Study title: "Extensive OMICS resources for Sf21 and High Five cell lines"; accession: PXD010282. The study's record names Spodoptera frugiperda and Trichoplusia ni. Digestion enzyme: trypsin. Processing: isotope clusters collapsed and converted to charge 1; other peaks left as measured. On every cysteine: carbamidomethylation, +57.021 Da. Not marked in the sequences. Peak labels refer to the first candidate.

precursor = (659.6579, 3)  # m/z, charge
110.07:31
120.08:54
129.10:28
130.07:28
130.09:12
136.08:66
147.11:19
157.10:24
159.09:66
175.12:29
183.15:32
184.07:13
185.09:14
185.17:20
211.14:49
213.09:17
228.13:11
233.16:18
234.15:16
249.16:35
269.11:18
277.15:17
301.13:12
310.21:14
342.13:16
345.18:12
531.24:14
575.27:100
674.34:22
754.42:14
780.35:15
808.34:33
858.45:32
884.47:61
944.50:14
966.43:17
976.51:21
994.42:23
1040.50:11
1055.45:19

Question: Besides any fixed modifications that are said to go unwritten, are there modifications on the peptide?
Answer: Modifications to report: none.

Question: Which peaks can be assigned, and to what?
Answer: 147.11 = y1 | 234.15 = y2 | 575.27 = y5 | 674.34 = y6 | 884.47 = y8 | 269.11 = b2 | 531.24 = b4 | 808.34 = b7 | 994.42 = b8 | 129.10 = y1-18 | 130.09 = y1-17 | 345.18 = y3-18 | 780.35 = a7 | 966.43 = a8 | 183.15 = internal-PL-28 | 185.09 = internal-PD-28 | 211.14 = internal-PL | 213.09 = internal-PD | 301.13 = internal-GGW | 310.21 = internal-VPL | 342.13 = internal-PDE | 110.07 = imm(H) | 136.08 = imm(Y) | 159.09 = imm(W)

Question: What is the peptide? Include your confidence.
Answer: HMYVYGGWVPLVPDESK, very strong, 99%